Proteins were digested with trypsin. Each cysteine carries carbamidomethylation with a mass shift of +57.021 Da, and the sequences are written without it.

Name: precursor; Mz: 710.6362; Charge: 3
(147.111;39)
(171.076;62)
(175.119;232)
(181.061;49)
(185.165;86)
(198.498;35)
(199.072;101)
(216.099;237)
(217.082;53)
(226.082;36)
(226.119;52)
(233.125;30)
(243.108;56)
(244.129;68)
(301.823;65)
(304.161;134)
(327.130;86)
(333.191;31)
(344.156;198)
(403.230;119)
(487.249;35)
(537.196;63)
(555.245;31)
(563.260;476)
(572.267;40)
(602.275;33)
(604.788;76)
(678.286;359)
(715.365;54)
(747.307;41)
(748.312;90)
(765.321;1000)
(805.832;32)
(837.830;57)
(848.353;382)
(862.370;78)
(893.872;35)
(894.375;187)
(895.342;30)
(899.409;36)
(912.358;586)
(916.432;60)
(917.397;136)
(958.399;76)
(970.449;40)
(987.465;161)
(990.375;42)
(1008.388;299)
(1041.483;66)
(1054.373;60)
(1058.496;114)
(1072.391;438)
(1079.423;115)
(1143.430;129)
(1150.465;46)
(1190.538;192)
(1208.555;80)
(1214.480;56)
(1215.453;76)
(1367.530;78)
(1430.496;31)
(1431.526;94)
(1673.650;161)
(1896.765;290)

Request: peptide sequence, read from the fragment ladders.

The neutral mass of the precursor (m/z 710.6362, 3+) is 2128.887 Da.

y ladder, starting at 19.018 for water plus a proton, read from the C-terminus:
y1 175.119: +156.101 = R
y2 304.161: +129.042 = E
y3 403.230: +99.069 = V
y4 563.260: +160.030 = C(+57.02)
y5 678.286: +115.026 = D
y6 765.321: +87.035 = S
y7 912.358: +147.037 = M(+15.99)
y8 1072.391: +160.033 = C(+57.02)
y9 1143.430: +71.039 = A
y10 1214.480: +71.050 = A
Gap from the last y ion to MH+: 915.41 = residues left unassigned

In the b series, reading runs from the N-terminus and begins at a proton (1.007):
b2 216.099: +215.092 = possibly N + T, or Q + S
b3 344.156: +128.057 = Q
b5 572.267: +228.111 = possibly D + L/I, or E + V, or M + P
b? 916.432: +344.165 = residues left unassigned
b? 987.465: +71.033 = A
b? 1058.496: +71.031 = A

From these steps alone: (215.092 Da)Q(228.111 Da)(344.165 Da)AACM[Oxidation]SDCVER.

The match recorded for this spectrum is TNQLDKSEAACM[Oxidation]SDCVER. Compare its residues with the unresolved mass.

Gap 215.092 -> TN (215.091)
Gap 228.111 -> LD (228.111)
Gap 344.165 -> KSE (344.170)
Its calculated mass is 2128.882 Da, and the precursor gives 2128.887.

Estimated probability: 99%
Identified fragments:
* 175.119 = y1
* 304.161 = y2
* 403.230 = y3
* 563.260 = y4
* 678.286 = y5
* 765.321 = y6
* 912.358 = y7
* 1072.391 = y8
* 1143.430 = y9
* 1214.480 = y10
* 1673.650 = y14
* 893.872 = y15^2
* 216.099 = b2
* 344.156 = b3
* 572.267 = b5
* 916.432 = b8
* 987.465 = b9
* 1058.496 = b10
* 747.307 = y6-18
* 848.353 = y7-64
* 895.342 = y7-17
* 1008.388 = y8-64
* 1054.373 = y8-18
* 1079.423 = y9-64
* 1150.465 = y10-64
* 1896.765 = y16-18
* 199.072 = b2-17
* 327.130 = b3-17
* 555.245 = b5-17
* 899.409 = b8-17
* 970.449 = b9-17
* 1041.483 = b10-17
* 217.082 = internal SE
* 243.108 = internal NQ
* 244.129 = internal DK